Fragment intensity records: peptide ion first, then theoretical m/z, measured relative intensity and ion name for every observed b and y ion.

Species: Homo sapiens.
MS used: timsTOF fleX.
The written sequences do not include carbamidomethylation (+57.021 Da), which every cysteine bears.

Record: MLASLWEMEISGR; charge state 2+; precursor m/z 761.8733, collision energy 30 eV
- 316.169=56 = b3
- 319.172=40 = y3
- 403.201=67 = b4
- 432.257=35 = y4
- 516.285=37 = b5
- 692.340=47 = y6
- 702.364=64 = b6
- 821.382=100 = y7
- 831.407=53 = b7
- 962.447=9 = b8
- 1007.461=40 = y8
- 1091.490=37 = b9
- 1120.546=38 = y9
- 1204.574=24 = b10
- 1207.578=64 = y10
- 1278.615=10 = y11

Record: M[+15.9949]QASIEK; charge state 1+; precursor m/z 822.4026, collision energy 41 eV
- 276.101=100 = b2
- 347.138=48 = b3
- 389.239=66 = y3
- 434.170=56 = b4
- 476.271=90 = y4
- 547.254=65 = b5
- 547.309=50 = y5
- 676.297=90 = b6

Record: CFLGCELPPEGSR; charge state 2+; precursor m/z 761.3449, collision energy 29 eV
- 308.106=76 = b2
- 638.242=46 = b5
- 642.321=80 = y6
- 755.405=69 = y7
- 767.285=100 = b6
- 880.369=44 = b7
- 1214.583=55 = y11

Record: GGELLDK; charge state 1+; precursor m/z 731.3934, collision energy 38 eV
- 244.093=63 = b3
- 357.177=100 = b4
- 375.224=69 = y3
- 470.261=99 = b5
- 585.288=88 = b6
- 617.350=43 = y5

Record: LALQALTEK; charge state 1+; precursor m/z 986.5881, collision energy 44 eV
- 377.203=37 = y3
- 490.287=90 = y4
- 497.308=11 = b5
- 561.324=73 = y5
- 610.392=100 = b6
- 711.440=38 = b7
- 840.483=57 = b8

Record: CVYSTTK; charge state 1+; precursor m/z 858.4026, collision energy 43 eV
- 423.170=72 = b3
- 436.240=86 = y4
- 510.202=32 = b4
- 599.304=12 = y5
- 712.297=100 = b6

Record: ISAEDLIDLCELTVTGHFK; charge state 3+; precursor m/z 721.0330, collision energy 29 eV
- 516.230=41 = b5
- 629.314=44 = b6
- 688.378=79 = y6
- 880.948=93 = y15²⁺
- 902.509=46 = y8
- 945.469=92 = y16²⁺
- 970.509=49 = b9
- 980.988=63 = y17²⁺
- 1024.504=100 = y18²⁺
- 1031.552=45 = y9

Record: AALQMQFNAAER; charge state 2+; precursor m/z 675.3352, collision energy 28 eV
- 384.224=23 = b4
- 446.236=63 = y4
- 515.265=40 = b5
- 560.279=59 = y5
- 643.323=38 = b6
- 707.347=100 = y6
- 790.392=29 = b7
- 835.406=51 = y7
- 966.446=41 = y8
- 975.472=7 = b9
- 1046.509=28 = b10
- 1094.505=41 = y9

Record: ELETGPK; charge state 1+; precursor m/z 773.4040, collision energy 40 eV
- 301.187=100 = y3
- 372.177=88 = b3
- 402.235=85 = y4
- 530.246=51 = b5
- 531.277=75 = y5
- 644.361=96 = y6

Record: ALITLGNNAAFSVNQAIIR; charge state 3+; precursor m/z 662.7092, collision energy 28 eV
- 399.260=85 = b4
- 401.287=69 = y3
- 512.344=62 = b5
- 524.301=61 = y9²⁺
- 569.366=11 = b6
- 714.426=95 = y6
- 737.892=100 = y14²⁺
- 813.494=48 = y7
- 868.489=70 = b9
- 900.526=41 = y8
- 939.526=56 = b10
- 1047.595=23 = y9
- 1086.594=52 = b11
- 1118.632=40 = y10
- 1189.669=65 = y11

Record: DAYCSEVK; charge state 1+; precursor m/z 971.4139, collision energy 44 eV
- 350.135=61 = b3
- 462.256=63 = y4
- 510.165=46 = b4
- 597.197=33 = b5
- 622.286=53 = y5
- 726.240=100 = b6
- 785.350=73 = y6
- 825.308=11 = b7
- 856.387=92 = y7

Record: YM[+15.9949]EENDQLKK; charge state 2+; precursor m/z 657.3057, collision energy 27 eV
- 275.208=99 = y2
- 311.106=59 = b2
- 388.292=100 = y3
- 440.149=71 = b3
- 516.350=69 = y4
- 745.420=76 = y6
- 874.463=89 = y7
- 926.320=92 = b7
- 1003.505=51 = y8